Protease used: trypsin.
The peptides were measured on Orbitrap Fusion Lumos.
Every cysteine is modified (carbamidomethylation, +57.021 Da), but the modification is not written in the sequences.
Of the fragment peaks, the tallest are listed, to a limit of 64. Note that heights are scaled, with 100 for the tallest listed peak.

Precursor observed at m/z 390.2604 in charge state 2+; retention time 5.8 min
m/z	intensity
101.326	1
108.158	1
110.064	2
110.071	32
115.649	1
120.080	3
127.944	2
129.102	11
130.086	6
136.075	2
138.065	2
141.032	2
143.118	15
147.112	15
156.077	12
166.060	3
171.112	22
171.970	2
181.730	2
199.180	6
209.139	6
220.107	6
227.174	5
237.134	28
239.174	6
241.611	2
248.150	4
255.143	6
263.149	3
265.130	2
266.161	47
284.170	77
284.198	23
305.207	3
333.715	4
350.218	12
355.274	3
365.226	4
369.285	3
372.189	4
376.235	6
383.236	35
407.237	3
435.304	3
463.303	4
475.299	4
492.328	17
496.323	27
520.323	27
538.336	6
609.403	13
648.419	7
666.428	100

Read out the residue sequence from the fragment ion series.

Precursor m/z 390.2604 at 2+ works out to 778.506 Da neutral mass.

y ladder, read from the C-terminal end, beginning with water plus a proton (19.018):
y1 147.112: +128.094 = K
y2 284.170: +137.058 = H
y3 383.236: +99.066 = V
y4 496.323: +113.087 = L/I
y5 609.403: +113.080 = L/I
y6 666.428: +57.025 = G
Gap from the last y ion to MH+: 113.09 = L/I

b ladder, starting at 1.007 for a proton, read from the N-terminus:
b2 171.112: +170.105 = a mass that would fit A + V, or G + L/I
b3 284.198: +113.086 = L/I

Peptide match IGLIVHK; calc. mass 778.507 Da. Caveat: nothing in these steps tells L from I.

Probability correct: 99%
Assignments: y6 666.428; y2 284.170; y2-H2O 266.161; y3 383.236; Imm-H 110.071; internal-VH 237.134; y4 496.323; b3 284.198; b2 171.112; y1 147.112; a2 143.118; y5 609.403; internal-IVH 350.218; y1-H2O 129.102; internal-VH-CO 209.139; internal-LI-CO 199.180; y1-NH3 130.086; internal-LI 227.174; internal-LIVH 463.303; y3-H2O 365.226; y6 2+ 333.715; y5 2+ 305.207